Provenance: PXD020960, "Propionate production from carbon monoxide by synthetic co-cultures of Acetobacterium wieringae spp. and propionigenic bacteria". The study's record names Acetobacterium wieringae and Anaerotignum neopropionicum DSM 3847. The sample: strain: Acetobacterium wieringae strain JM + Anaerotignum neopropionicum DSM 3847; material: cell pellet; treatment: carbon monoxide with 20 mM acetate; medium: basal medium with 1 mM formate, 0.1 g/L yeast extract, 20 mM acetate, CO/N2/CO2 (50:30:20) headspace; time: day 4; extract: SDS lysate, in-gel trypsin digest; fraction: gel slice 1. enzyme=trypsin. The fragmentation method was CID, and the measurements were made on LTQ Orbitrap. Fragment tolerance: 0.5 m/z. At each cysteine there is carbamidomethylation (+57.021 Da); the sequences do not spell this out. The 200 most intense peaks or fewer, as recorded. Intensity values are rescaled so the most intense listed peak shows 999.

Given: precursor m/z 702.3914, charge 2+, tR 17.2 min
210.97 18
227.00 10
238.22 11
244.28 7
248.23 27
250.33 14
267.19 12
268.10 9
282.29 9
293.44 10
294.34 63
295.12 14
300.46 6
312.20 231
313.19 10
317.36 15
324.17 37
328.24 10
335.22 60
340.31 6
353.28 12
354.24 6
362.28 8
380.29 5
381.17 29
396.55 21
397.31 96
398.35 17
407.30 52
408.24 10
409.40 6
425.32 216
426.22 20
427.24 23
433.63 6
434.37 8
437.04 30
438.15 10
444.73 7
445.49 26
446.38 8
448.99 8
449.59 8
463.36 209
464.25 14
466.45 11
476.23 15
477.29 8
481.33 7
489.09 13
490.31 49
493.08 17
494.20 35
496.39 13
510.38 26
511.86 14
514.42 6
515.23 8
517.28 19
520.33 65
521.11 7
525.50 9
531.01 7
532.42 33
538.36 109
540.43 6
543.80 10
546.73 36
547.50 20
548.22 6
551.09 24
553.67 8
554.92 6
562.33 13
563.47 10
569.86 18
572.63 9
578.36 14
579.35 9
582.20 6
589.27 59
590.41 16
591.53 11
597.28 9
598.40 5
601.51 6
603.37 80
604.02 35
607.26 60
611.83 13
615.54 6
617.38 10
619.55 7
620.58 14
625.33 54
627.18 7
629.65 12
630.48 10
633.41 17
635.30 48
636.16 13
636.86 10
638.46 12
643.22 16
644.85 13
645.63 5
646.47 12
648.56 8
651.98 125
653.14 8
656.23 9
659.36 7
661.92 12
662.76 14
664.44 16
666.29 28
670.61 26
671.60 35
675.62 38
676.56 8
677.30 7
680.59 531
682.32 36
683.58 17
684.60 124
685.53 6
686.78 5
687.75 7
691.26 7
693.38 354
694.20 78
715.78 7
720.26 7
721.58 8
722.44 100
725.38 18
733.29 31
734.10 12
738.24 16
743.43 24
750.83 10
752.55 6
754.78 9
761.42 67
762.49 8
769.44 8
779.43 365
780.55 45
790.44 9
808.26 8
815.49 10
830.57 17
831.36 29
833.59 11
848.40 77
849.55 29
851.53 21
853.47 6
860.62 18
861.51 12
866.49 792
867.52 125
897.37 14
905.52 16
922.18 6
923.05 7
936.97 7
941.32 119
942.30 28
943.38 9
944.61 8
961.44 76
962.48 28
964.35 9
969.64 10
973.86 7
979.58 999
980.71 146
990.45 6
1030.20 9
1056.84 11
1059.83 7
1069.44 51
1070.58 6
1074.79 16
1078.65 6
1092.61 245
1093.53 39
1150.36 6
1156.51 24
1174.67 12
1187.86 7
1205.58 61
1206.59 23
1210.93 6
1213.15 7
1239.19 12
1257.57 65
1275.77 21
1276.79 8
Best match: TPLIISGSGDKSTK - 0.99
Formula: C60H106N16O22 | Monoisotopic mass: 1402.7668 Da | Mass error: +1.1 ppm | Matched intensity: 63% | Cleavages seen: 12 of 13 | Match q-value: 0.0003 | Protein's organism: Acetobacterium wieringae | Observed mass: 1402.768 Da
Peaks accounted for: 248.23 y2; 335.22 y3; 463.36 y4; 635.30 y6; 722.44 y7; 779.43 y8; 866.49 y9; 979.58 y10; 490.31 y10 2+; 1092.61 y11; 603.37 y12 2+; 651.98 y13 2+; 312.20 b3; 425.32 b4; 538.36 b5; 625.33 b6; 682.32 b7; 1257.57 b13; 761.42 y8-H2O; 848.40 y9-H2O; 961.44 y10-H2O; 294.34 b3-H2O; 407.30 b4-H2O; 520.33 b5-H2O; 397.31 a4; 510.38 a5; 693.38 p-H2O 2+; 408.24 b4-H2O isotope; 426.22 b4 isotope; 464.25 y4 isotope; 636.16 y6 isotope; 762.49 y8-H2O isotope; 780.55 y8 isotope; 849.55 y9-H2O isotope; 867.52 y9 isotope; 980.71 y10 isotope; 1093.53 y11 isotope